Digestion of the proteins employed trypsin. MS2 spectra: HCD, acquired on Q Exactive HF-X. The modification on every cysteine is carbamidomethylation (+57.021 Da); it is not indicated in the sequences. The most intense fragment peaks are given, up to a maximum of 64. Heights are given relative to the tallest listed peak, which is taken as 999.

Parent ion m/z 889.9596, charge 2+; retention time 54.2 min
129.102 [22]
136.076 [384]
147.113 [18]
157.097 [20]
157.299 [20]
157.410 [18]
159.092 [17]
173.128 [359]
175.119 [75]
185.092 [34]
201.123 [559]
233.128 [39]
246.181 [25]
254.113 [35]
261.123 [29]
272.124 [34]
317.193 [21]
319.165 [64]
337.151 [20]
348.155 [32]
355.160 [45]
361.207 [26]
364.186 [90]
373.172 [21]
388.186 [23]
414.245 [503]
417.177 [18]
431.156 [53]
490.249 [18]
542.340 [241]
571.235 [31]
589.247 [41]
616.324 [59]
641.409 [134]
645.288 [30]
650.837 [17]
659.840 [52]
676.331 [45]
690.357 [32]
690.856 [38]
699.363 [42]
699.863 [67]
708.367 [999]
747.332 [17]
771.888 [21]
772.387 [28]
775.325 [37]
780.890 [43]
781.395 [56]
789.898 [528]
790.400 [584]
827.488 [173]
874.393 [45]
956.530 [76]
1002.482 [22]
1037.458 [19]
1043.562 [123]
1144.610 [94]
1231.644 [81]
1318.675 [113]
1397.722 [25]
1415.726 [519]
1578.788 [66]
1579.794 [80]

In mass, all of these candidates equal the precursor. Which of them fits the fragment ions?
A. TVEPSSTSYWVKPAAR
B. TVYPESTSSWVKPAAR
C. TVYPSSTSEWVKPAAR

C

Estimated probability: 99%
Marked peaks: 136.076 (imm. Y), 157.097 (int. PS-CO), 159.092 (imm. W), 173.128 (a2), 175.119 (y1), 185.092 (int. PS), 201.123 (b2), 233.128 (int. YP-CO), 254.113 (int. PSS-H2O), 261.123 (int. YP), 272.124 (int. PSS), 317.193 (y3), 348.155 (int. YPS), 364.186 (b3), 373.172 (int. PSST), 414.245 (y4), 542.340 (y5), 589.247 (int. PSSTSE), 616.324 (y11 2+), 641.409 (y6), 650.837 (y12-H2O 2+), 659.840 (y12 2+), 699.363 (y13-H2O 2+), 699.863 (y13-H2O 2+ M+1), 708.367 (y13 2+), 780.890 (y14-H2O 2+), 781.395 (y14-H2O 2+ M+1), 789.898 (y14 2+), 790.400 (y14 2+ M+1), 827.488 (y7), 956.530 (y8), 1043.562 (y9), 1144.610 (y10), 1231.644 (y11), 1318.675 (y12), 1397.722 (y13-H2O), 1415.726 (y13), 1578.788 (y14), 1579.794 (y14 M+1)